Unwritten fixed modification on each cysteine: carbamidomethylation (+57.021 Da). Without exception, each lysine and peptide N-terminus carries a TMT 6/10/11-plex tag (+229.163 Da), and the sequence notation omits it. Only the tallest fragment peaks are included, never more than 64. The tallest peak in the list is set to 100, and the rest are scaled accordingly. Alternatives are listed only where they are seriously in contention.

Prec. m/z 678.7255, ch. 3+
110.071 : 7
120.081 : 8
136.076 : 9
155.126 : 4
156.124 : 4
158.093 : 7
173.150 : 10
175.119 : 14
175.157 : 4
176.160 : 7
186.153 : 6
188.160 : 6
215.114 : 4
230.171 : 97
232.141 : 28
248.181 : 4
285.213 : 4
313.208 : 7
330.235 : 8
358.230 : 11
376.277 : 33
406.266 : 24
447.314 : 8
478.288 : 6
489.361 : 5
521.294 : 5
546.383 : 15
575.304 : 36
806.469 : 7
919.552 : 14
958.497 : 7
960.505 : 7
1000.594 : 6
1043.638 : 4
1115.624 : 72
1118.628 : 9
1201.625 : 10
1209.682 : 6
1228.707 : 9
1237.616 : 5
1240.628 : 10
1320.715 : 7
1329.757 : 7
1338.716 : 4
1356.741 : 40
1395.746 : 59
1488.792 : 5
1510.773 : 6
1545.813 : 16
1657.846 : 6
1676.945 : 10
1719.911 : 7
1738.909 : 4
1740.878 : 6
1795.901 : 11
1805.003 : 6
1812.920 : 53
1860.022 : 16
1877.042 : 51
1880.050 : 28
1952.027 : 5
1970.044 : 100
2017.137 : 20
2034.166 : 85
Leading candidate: QGNKNDLEMGIK
Estimated probability: 99%
Other possibilities: none
Theoretical neutral mass: 2033.1548 Da
Explained intensity: 36%
Cleavages seen: 7 of 11
Source protein: Target of EGR1 protein 1 (TOE1, Q96GM8)
Location: 397-408
Measured neutral mass: 2033.155 Da
Ions assigned: 230.171: whole tag, 330.235: a1, 358.230: b1, 376.277: y1, 489.361: y2, 546.383: y3, 806.469: y5, 919.552: y6, 1000.594: b5, 1115.624: b6, 1228.707: b7, 1488.792: b9, 1545.813: b10, 1676.945: y11, 2034.166: precursor

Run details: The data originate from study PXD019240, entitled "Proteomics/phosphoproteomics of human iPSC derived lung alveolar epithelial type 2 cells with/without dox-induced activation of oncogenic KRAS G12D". The specimen is from Homo sapiens. Recorded for this sample: strain: iPSC line with NKX2-1 GFP and SFTPC tdTomato reporters; material: iPSC-derived alveolar epithelial type 2 cells; genotype: doxycycline-inducible KRAS G12D in AAVS1; extract: whole proteome; tmt mix: doxycycline vs vehicle. The protein sample was treated with trypsin for digestion. Instrument for these spectra: Q Exactive HF-X. The software merged each recognised isotope cluster into one peak at charge 1.